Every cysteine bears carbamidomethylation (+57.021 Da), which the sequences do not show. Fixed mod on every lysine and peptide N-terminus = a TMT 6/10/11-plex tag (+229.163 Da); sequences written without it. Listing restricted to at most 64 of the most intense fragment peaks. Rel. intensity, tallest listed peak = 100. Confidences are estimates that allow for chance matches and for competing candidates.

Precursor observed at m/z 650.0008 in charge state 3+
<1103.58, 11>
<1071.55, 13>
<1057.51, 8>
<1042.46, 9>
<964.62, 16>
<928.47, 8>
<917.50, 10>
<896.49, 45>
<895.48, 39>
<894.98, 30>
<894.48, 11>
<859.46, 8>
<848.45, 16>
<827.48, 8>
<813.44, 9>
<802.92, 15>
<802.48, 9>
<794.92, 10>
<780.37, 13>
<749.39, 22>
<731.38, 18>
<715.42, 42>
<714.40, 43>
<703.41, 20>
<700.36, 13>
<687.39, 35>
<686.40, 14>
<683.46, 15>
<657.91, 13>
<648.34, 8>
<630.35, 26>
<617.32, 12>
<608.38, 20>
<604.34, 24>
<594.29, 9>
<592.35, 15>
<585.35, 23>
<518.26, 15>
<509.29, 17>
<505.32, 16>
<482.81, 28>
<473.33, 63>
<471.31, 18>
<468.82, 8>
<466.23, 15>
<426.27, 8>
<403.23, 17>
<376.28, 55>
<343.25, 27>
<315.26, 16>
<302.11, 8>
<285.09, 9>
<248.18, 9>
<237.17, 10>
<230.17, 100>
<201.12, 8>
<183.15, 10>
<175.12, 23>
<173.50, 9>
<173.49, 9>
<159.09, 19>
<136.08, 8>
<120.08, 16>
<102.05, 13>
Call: LQNEIEDLM[Oxidation]VDVER (very high, 99%)
Modifications: oxidation on M9; Elemental formula: C79[13C]4H139N20[15N]O30S; Monoisotopic mass: 1946.9822 Da; Share of listed intensity explained: 31%; Bond coverage: 10 of 13; Stretches of unproven order: E6-D7, L8-M9, V12-E13
Assignments: 102.05: E immonium, 175.12: y1, 230.17: tag ion, 315.26: a1, 343.25: b1, 403.23: y3, 471.31: b2, 518.26: y4, 585.35: b3, 617.32: y5, 686.40: a4, 700.36: y6-CH4SO, 714.40: b4, 813.44: y7-CH4SO, 827.48: b5, 928.47: y8-CH4SO, 1057.51: y9-CH4SO, 1071.55: b7

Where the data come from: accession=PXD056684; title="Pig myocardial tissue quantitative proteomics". The sample was sourced from Sus scrofa domesticus. The peptides result from digestion with trypsin. Spectra were recorded on Orbitrap Fusion using HCD fragmentation.